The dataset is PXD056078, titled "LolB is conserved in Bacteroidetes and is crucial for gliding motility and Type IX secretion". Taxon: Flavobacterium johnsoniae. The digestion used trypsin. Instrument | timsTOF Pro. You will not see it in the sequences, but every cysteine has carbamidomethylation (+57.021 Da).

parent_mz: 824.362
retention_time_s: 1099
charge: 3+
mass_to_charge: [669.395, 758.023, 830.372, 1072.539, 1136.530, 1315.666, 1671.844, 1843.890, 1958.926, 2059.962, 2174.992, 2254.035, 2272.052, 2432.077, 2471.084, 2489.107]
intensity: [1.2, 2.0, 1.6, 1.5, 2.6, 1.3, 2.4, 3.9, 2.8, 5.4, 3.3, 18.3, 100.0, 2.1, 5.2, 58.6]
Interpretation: unassigned
Neutral mass: 2470.064 Da